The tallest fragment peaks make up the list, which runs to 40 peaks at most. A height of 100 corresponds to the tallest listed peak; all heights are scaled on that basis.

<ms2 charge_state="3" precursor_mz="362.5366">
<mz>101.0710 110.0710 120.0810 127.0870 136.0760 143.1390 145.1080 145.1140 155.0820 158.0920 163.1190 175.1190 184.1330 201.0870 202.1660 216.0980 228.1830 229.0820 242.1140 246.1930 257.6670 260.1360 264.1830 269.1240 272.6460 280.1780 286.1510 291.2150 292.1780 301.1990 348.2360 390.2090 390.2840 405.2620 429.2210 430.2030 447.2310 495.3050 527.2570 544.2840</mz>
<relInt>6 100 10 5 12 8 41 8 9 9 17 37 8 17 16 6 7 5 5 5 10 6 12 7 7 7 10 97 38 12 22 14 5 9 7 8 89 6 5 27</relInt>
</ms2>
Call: (itraq4)-FLHPGSQR (confidence 99%)
Mods: an iTRAQ 4-plex tag on the N-terminus; Elemental formula: C46[13C]3H76N15[15N]O12; Measured neutral mass: 1084.588 Da
Labelled peaks: H immonium at 110.07, y4 at 447.23, tag ion at 145.11, b1 at 292.18, y1 at 175.12, y5 at 544.28, y3 at 390.21, a1 at 264.18, F immonium at 120.08, y2-NH3 at 286.15, int(PG) at 155.08, y1-NH3 at 158.09, b2 at 405.26, y4-NH3 at 430.20, y4-H2O at 429.22, y5++ at 272.65, int(SQ) at 216.10, Q immonium at 101.07, y5-NH3 at 527.26, int(PGS) at 242.11, int(PG-CO) at 127.09

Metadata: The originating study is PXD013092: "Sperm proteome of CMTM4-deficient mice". Source species: Mus musculus. Conditions of this sample: material: sperm; itraq mix: Cmtm4 knockout and wild type. enzyme=trypsin. The experiment used Q Exactive as its mass spectrometer.